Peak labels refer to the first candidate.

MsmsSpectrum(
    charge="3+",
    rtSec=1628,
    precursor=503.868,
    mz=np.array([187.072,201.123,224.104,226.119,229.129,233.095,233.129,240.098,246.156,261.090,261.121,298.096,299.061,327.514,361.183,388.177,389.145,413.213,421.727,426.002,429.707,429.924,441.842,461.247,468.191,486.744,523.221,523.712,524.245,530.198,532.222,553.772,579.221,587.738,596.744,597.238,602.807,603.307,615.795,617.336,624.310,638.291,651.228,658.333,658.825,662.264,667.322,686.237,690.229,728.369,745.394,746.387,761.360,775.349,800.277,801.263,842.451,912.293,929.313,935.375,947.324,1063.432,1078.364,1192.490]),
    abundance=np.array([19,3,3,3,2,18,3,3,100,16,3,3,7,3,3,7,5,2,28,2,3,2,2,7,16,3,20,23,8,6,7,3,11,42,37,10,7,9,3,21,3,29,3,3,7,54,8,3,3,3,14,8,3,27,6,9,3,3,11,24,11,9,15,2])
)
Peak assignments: {"b2": 187.072, "y2-NH3": 229.129, "internal-ME-CO": 233.095, "y2": 246.156, "internal-ME": 261.090, "internal-C(+57.02)H": 298.096, "y3": 361.183, "y6++": 388.177, "y10+++": 441.842, "y7++": 468.191, "y8-NH3++": 523.712, "y4": 524.245, "internal-HNYN(+0.98)": 530.198, "y8++": 532.222, "y9-H2O++": 587.738, "y9++": 596.744, "y5": 638.291, "y10++": 662.264, "y6": 775.349, "y7": 935.375, "y8": 1063.432, "y9": 1192.490}
First choice: DAMEQC(+57.02)HNYN(+0.98)AR, very strong, 99%
Calculated monoisotopic mass: 1508.5773 Da; Share of listed intensity explained: 62%; Cleavages seen: 9 of 11; Protein: Zinc finger protein ubi-d4 (DPF2, Q92785); Location: 19-30; Neutral mass: 1508.582 Da; Residues the ladder does not order: D1-A2, A11-R12
Probable co-eluting peptide: YPQGVASQR [z=2] - b2 261.121, y4 461.247, y6 617.336, y7 745.394, y8 842.451

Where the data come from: The sample was prepared from Homo sapiens. Sample details: run type: fraction series; material: cell lysate tryptic digest; method: 2D SCX-RP UHPLC-MS/MS, short gradients; fraction: SCX 20 mM salt step. Protease for the digest: trypsin. Fragmentation: HCD.